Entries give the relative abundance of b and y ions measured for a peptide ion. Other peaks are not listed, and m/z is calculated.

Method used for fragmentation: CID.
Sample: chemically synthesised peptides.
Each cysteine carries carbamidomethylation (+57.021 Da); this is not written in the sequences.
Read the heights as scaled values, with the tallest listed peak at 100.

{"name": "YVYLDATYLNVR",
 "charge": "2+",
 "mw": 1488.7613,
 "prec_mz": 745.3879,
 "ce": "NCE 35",
 "ions": [[263.139,14.36,"b2"],[274.187,6.07,"y2"],[383.216,0.16,"y6^2"],[388.230,25.76,"y3"],[418.735,0.12,"y7^2"],[426.202,26.49,"b3"],[501.314,43.51,"y4"],[532.790,0.31,"y9^2"],[539.286,11.32,"b4"],[614.322,55.96,"y10^2"],[654.313,20.37,"b5"],[663.856,1.06,"y11^2"],[664.378,51.81,"y5"],[725.350,15.99,"b6"],[765.425,51.32,"y6"],[826.398,17.43,"b7"],[836.462,45.31,"y7"],[951.489,100.00,"y8"],[989.461,12.51,"b8"],[1064.573,36.01,"y9"],[1102.546,16.28,"b9"],[1216.589,5.91,"b10"],[1227.637,54.93,"y10"],[1315.657,5.52,"b11"],[1326.705,0.43,"y11"]]}

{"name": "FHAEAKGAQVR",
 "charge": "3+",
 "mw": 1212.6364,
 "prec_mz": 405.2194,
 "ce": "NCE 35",
 "ions": [[175.119,1.52,"y1"],[201.627,1.43,"y3^2"],[237.145,0.32,"y4^2"],[243.111,0.03,"b4^2"],[265.656,1.26,"y5^2"],[274.187,1.69,"y2"],[278.629,0.02,"b5^2"],[285.135,30.71,"b2"],[329.703,2.64,"y6^2"],[342.677,1.48,"b6^2"],[356.172,49.83,"b3"],[365.222,37.87,"y7^2"],[371.188,0.36,"b7^2"],[402.246,0.01,"y3"],[429.743,2.85,"y8^2"],[465.262,100.00,"y9^2"],[470.735,0.16,"b9^2"],[473.283,2.22,"y4"],[485.214,9.58,"b4"],[520.270,0.58,"b10^2"],[530.305,22.20,"y5"],[533.791,7.07,"y10^2"],[556.251,5.65,"b5"],[658.399,0.86,"y6"],[684.346,1.43,"b6"],[729.437,1.17,"y7"],[741.368,0.03,"b7"],[812.405,0.06,"b8"],[858.479,0.18,"y8"],[929.516,0.02,"y9"]]}

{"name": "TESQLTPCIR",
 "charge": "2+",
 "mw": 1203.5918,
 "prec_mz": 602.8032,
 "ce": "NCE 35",
 "ions": [[175.119,3.28,"y1"],[231.098,11.24,"b2"],[288.203,1.34,"y2"],[318.130,2.81,"b3"],[323.671,0.19,"y5^2"],[380.213,0.31,"y6^2"],[444.242,3.70,"y7^2"],[446.188,5.80,"b4"],[448.234,1.47,"y3"],[487.758,16.59,"y8^2"],[545.286,100.00,"y4"],[552.279,0.77,"y9^2"],[559.272,43.46,"b5"],[646.334,66.70,"y5"],[660.320,31.47,"b6"],[757.373,0.79,"b7"],[759.418,28.98,"y6"],[887.477,5.44,"y7"],[917.403,0.79,"b8"],[974.509,23.74,"y8"],[1030.487,4.91,"b9"],[1103.551,0.04,"y9"]]}

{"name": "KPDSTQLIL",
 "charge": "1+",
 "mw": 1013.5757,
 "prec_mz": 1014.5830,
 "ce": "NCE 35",
 "ions": [[341.182,1.63,"b3"],[358.270,0.23,"y3"],[428.214,0.61,"b4"],[486.329,0.06,"y4"],[529.262,4.61,"b5"],[587.376,0.39,"y5"],[657.320,6.31,"b6"],[770.404,37.50,"b7"],[789.435,1.18,"y7"],[883.488,100.00,"b8"],[886.488,5.18,"y8"]]}

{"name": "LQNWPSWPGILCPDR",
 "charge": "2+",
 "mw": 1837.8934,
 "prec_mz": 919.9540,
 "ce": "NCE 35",
 "ions": [[290.146,0.16,"y2"],[356.193,11.92,"b3"],[387.199,20.53,"y3"],[464.239,2.15,"y8^2"],[542.272,33.03,"b4"],[547.229,34.40,"y4"],[557.279,3.25,"y9^2"],[639.325,4.20,"b5"],[649.322,14.33,"y11^2"],[660.313,23.19,"y5"],[726.357,5.30,"b6"],[742.361,17.91,"y12^2"],[773.397,7.32,"y6"],[830.419,4.67,"y7"],[863.412,7.87,"y14^2"],[912.436,36.28,"b7"],[927.472,100.00,"y8"],[1009.489,2.98,"b8"],[1066.510,0.81,"b9"],[1113.551,10.64,"y9"],[1179.595,7.86,"b10"],[1200.583,6.06,"y10"],[1292.679,10.28,"b11"],[1297.636,84.08,"y11"],[1452.709,3.57,"b12"],[1483.715,5.75,"y12"],[1597.758,3.01,"y13"],[1664.789,1.51,"b14"]]}

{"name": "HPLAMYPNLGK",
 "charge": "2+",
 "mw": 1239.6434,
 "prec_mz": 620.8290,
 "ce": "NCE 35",
 "ions": [[204.134,1.93,"y2"],[235.119,46.09,"b2"],[317.218,2.33,"y3"],[346.192,0.08,"y6^2"],[348.203,1.71,"b3"],[411.713,0.34,"y7^2"],[419.240,3.09,"b4"],[431.261,0.67,"y4"],[447.231,0.08,"y8^2"],[519.266,1.36,"b9^2"],[528.314,9.84,"y5"],[547.776,1.40,"b10^2"],[550.281,4.30,"b5"],[552.299,100.00,"y10^2"],[691.377,8.30,"y6"],[713.344,6.10,"b6"],[810.397,0.66,"b7"],[822.418,10.53,"y7"],[893.455,31.52,"y8"],[924.440,2.14,"b8"],[1006.539,80.71,"y9"],[1037.524,5.02,"b9"],[1094.545,4.87,"b10"],[1103.592,14.40,"y10"]]}